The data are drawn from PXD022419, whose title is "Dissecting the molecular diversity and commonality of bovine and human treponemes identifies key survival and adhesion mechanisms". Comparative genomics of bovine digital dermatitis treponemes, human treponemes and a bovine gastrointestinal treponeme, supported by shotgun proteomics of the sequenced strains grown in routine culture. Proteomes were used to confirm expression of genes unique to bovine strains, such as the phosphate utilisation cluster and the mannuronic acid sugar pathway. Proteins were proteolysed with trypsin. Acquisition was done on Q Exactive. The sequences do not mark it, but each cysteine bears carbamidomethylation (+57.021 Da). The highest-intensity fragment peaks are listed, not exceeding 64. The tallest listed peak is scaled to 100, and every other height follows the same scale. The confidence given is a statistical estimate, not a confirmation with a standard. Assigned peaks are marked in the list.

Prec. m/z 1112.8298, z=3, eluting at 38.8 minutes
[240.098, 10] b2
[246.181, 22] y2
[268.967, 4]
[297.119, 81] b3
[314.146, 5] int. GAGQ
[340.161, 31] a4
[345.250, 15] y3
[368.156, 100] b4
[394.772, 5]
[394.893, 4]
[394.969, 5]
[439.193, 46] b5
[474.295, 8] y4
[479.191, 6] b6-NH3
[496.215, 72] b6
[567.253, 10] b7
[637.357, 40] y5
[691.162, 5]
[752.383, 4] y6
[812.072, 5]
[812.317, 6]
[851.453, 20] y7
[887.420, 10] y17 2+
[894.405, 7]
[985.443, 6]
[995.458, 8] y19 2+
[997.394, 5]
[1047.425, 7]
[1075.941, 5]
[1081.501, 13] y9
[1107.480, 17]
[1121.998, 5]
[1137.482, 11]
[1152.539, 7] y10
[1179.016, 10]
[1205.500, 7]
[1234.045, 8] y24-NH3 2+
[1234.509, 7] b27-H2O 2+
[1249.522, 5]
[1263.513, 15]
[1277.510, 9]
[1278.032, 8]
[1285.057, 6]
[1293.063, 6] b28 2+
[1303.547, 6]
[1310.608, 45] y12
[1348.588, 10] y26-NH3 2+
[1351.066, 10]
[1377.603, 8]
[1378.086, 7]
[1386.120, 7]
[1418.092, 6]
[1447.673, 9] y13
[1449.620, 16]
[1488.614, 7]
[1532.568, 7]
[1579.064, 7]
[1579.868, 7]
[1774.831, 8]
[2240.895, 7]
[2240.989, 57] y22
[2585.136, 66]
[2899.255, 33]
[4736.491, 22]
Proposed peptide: [Gln->pyro-Glu]-QQGAAGAGQTQDGGHTDAGPTHGTADDVDYEVVK
Conf.: 99%
Other candidates: none close
Modifications: cyclisation to pyroglutamate on the N-terminus; Calculated mass: 3335.4563 Da; Precursor error: +3.4 ppm; Backbone bonds with an ion: 19 of 33; Protein match: Chaperone protein DnaK (dnaK, A0A0B7GVT9); Precursor neutral mass: 3335.468 Da